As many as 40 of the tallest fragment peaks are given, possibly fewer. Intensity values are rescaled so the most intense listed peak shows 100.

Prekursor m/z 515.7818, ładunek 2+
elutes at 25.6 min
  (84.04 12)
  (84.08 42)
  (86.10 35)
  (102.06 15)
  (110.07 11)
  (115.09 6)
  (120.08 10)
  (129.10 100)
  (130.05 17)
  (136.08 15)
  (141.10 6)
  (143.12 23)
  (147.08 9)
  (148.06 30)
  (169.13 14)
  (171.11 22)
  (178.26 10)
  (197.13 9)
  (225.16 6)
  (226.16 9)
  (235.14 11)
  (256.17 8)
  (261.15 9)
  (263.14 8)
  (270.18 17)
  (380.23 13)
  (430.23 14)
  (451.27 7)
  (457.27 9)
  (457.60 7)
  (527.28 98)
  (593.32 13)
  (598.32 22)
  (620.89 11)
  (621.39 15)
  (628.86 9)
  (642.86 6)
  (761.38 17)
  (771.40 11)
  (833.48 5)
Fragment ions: 148.06 = y1+ +E; 430.23 = y4+ +PGK; 527.28 = y5+ +P; 598.32 = y6+ +A; 761.38 = y7+ +Y; 171.11 = b2+ +GL; 270.18 = b3+ +V; 130.05 = y1-H2O+; 143.12 = a2+; 235.14 = int VY-CO; 263.14 = int VY; 380.23 = int PPGK; 84.04 = Imm-E-H2O; 84.08 = Imm-K-NH3; 86.10 = Imm-L/I; 102.06 = Imm-E; 136.08 = Imm-Y
Peptide: GLVYAPPGKE
Est. probability: 99%
PTMs: none
Formula: C48H75N11O14
Calculated monoisotopic mass: 1029.5495 Da
Precursor error: -0.4 ppm
Share of listed intensity explained: 58%
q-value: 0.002
Protein match: Thyroid hormone receptor-associated protein 3 (THRAP3, Q9Y2W1)
Neutral mass: 1029.549 Da
Residues whose order the peaks leave open: G1-L2, P7-K9

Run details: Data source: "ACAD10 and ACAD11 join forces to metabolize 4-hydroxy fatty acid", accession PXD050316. The sample comes from Homo sapiens. The study examines how ACAD10 and ACAD11 metabolize 4-hydroxy fatty acids and how ACAD10 is internally cleaved during maturation. This dataset contains proteomic analysis of HA-tagged ACAD10 pulled down from HepG2 cells, used to map the internal cleavage site of ACAD10 by searching with trypsin or GluC (semi-specific) digestion settings. Sample conditions: material: cell lysate affinity pull-down; extract: anti-HA pull-down. Digest: Glu-C. The peptide ions were fragmented by HCD; the mass spectrometer was Orbitrap Fusion Lumos.